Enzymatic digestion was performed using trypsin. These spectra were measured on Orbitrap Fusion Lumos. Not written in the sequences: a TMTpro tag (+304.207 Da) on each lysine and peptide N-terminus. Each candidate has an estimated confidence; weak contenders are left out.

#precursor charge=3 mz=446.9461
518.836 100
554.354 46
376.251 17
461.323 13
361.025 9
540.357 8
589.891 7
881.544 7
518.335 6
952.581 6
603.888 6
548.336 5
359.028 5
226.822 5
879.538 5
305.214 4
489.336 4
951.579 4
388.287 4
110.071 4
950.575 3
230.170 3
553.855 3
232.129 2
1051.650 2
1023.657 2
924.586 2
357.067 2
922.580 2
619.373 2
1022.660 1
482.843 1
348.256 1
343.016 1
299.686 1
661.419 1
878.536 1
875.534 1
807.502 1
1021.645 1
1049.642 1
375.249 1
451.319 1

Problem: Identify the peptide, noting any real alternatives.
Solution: ALKDAVN (0.99)

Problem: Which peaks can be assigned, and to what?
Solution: 518.84: b4++, 554.35: b5++, 376.25: b1, 461.32: b3++, 603.89: b6++, 548.34: internal KD, 305.21: cleaved tag, 489.34: b2, 232.13: y2, 619.37: internal KDA, 348.26: a1, 661.42: internal LKD

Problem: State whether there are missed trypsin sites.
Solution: Cleavage was missed after K3, for a total of 1.

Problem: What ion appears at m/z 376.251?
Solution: The annotation at m/z 376.251 is b1, which stands for the first residue (A), charge 1+.

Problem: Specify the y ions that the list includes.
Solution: y2.

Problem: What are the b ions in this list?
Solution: b1, b2, b3, b4, b5 and b6.